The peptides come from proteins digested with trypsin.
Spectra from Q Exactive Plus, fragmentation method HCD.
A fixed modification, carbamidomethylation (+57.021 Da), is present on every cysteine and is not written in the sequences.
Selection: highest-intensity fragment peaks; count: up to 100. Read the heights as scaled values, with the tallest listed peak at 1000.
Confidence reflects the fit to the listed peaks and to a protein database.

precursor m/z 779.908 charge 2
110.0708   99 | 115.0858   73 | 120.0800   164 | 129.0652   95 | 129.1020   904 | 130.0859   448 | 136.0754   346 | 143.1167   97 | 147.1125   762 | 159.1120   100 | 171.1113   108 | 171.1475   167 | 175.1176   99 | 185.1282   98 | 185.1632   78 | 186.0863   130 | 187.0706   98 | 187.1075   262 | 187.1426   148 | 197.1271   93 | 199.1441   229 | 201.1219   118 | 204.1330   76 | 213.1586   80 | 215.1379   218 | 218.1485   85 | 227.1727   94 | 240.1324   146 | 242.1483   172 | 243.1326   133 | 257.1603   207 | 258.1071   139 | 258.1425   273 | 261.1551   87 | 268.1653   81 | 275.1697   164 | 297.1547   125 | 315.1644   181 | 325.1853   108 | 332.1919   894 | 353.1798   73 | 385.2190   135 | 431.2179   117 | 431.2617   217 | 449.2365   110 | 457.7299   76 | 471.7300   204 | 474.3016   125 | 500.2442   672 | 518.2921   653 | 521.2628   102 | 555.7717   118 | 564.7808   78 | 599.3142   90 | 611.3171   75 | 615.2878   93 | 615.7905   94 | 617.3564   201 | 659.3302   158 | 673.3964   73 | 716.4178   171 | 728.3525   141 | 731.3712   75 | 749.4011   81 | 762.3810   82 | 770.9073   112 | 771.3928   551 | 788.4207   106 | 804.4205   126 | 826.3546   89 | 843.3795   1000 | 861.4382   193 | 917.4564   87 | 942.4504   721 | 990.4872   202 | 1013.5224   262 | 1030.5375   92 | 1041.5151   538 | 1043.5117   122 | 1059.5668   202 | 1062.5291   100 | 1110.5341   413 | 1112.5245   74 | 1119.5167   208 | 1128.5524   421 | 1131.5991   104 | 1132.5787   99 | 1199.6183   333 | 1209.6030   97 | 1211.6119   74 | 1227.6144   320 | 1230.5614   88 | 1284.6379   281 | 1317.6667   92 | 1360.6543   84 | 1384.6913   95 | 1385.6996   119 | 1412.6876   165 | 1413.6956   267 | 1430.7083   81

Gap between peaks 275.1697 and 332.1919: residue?
Observed difference: 57.0222. Matching residue: glycine (G). Residue mass: 57.0215.

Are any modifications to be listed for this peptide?
The answer is no.

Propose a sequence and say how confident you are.
RVEDVEDVVSVGQK (prob. 99%)

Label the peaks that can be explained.
129.1020 y1-H2O, 130.0859 y1-NH3, 147.1125 y1, 159.1120 VS-CO internal, 171.1475 VV-CO internal, 186.0863 GQ internal, 187.1075 VS internal, 199.1441 VV internal, 257.1603 y2-H2O, 258.1425 y2-NH3, 275.1697 y2, 315.1644 y3-NH3, 332.1919 y3, 385.2190 b3, 431.2617 y4, 471.7300 b8²⁺, 500.2442 b4, 518.2921 y5, 521.2628 b9²⁺, 555.7717 b10-H2O²⁺, 564.7808 b10²⁺, 599.3142 b5, 617.3564 y6, 716.4178 y7, 728.3525 b6, 770.9073 prec-H2O²⁺, 771.3928 prec-NH3²⁺, 826.3546 b7-NH3, 843.3795 b7, 942.4504 b8, 1013.5224 a9, 1041.5151 b9, 1059.5668 y10, 1110.5341 b10-H2O, 1128.5524 b10, 1199.6183 a11, 1209.6030 b11-H2O, 1227.6144 b11, 1284.6379 b12, 1384.6913 y13-H2O, 1385.6996 y13-H2O M+1, 1412.6876 b13, 1413.6956 b13 M+1

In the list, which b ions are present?
b3, b4, b5, b6, b7, b8, b9, b10, b11, b12 and b13.

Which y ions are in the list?
y1, y2, y3, y4, y5, y6, y7 and y10.

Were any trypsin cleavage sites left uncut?
1 left uncut: after R1.